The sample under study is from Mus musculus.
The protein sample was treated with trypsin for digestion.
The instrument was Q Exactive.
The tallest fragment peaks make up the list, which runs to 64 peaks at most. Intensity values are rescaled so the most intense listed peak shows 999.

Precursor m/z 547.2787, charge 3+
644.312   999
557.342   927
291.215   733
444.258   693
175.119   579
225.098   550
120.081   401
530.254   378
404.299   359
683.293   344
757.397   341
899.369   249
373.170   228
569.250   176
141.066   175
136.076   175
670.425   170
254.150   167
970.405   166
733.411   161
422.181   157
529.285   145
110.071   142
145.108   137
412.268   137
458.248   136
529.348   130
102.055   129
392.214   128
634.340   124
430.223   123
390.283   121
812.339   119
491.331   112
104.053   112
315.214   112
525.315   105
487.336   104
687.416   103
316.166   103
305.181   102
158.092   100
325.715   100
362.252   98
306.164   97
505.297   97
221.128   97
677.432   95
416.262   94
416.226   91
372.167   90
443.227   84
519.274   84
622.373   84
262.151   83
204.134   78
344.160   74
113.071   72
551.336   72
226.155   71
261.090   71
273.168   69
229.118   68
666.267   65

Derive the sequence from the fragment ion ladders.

A neutral mass of 1638.814 Da follows from the precursor at m/z 547.2787 with charge 3+.

Here is the y series, read from the C-terminus and starting from water plus a proton (19.018):
y1 175.119: +156.101 = R
y2 262.151: +87.032 = S
y3 422.181: +160.030 = C(+57.02)
y4 569.250: +147.069 = F
y5 683.293: +114.043 = N
y6 812.339: +129.046 = E
y7 899.369: +87.030 = S
y8 970.405: +71.036 = A
Last y ion to whole peptide (MH+): 669.42 = residues not identified by this step

b series, read from the N-terminus, starting from a proton (1.007):
b2 315.214: +314.207 = possibly A + V, or G + L/I, after taking off the terminal +144.10 (order not shown)
b3 444.258: +129.044 = E
b4 557.342: +113.084 = L/I
b5 670.425: +113.083 = L/I

Reading, N- to C-terminus: {314.207}ELLASENFC(+57.02)SR (unresolved stretches are given as masses). Any L could be I.

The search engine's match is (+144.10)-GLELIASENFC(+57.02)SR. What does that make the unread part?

(+144.10)-GL weighs 314.208, for the gap of 314.207.
Whole peptide: calculated 1638.816 Da, measured 1638.814.

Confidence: 0.99
What each peak is: [(102.055, "immonium E"), (120.081, "immonium F"), (145.108, "intact tag"), (158.092, "y1-NH3"), (175.119, "y1"), (262.151, "y2"), (315.214, "b2"), (416.262, "a3"), (422.181, "y3"), (444.258, "b3"), (529.348, "a4"), (557.342, "b4"), (569.250, "y4"), (666.267, "y5-NH3"), (670.425, "b5"), (683.293, "y5"), (812.339, "y6"), (899.369, "y7"), (970.405, "y8")]